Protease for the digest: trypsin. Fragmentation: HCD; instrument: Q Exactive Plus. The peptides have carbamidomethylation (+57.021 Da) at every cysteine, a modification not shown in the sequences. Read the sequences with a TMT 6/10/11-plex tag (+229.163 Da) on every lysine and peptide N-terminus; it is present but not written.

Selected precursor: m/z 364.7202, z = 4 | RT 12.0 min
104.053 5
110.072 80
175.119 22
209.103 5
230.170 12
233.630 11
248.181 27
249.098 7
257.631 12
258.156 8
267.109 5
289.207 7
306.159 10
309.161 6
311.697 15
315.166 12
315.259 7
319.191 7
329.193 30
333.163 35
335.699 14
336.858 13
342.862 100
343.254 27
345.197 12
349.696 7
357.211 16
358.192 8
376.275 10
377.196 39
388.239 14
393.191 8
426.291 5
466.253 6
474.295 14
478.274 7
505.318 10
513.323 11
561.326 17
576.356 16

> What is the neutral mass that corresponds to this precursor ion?
1454.852 Da, the result of (m/z minus 1.00728) times 4.

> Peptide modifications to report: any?
Modifications to report: none.

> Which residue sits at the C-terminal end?
Lysine (K)

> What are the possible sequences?
1. ASIIEHAEK - very high

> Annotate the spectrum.
imm(H) (110.072); cleaved tag (230.170); y4++ (357.211); y1 (376.275); b2 (388.239); y6++ (478.274); y2 (505.318); y3 (576.356)

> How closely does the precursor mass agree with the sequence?
That is an error of +1.2 ppm, since the calculated m/z is 364.7197.

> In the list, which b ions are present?
b2.

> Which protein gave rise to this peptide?
ATP synthase subunit b (atpF, A0A6P1ZK30), residues 124 to 132.

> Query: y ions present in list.
y1, y2, y3, y4 and y6.